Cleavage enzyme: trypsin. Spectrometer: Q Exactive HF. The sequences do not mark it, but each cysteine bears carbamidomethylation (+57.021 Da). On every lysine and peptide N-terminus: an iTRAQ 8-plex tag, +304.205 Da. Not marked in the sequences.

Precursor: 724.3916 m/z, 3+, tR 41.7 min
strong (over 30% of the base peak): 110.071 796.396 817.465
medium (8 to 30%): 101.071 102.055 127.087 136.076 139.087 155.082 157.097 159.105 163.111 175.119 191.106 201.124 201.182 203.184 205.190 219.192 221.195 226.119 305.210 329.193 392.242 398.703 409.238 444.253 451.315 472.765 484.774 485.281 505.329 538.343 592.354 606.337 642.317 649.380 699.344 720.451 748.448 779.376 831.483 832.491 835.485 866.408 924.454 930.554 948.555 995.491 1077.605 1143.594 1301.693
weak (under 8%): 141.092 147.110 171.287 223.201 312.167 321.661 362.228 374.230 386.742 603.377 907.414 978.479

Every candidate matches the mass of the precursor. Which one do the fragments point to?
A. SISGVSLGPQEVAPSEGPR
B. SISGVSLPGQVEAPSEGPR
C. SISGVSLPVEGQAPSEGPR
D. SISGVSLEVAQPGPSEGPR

SISGVSLEVAQPGPSEGPR, option D. Number of matched b and y ions: 11 for A, 11 for B, 11 for C and 17 for D.

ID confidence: firm
Peak assignments: immonium Q = 101.071; immonium E = 102.055; int. PG-28 = 127.087; int. PG = 155.082; int. GV = 157.097; y1 = 175.119; int. IS = 201.124; int. QP = 226.119; y3-17 = 312.167; y6^2+ = 321.661; y3 = 329.193; b1 = 392.242; y8^2+ = 398.703; b2 = 505.329; b3 = 592.354; y6 = 642.317; b4 = 649.380; y7 = 699.344; a5 = 720.451; b5 = 748.448; y8-17 = 779.376; y8 = 796.396; b6-18 = 817.465; b6 = 835.485; y9-17 = 907.414; y9 = 924.454; b7-18 = 930.554; b7 = 948.555; y10-17 = 978.479; y10 = 995.491; b8 = 1077.605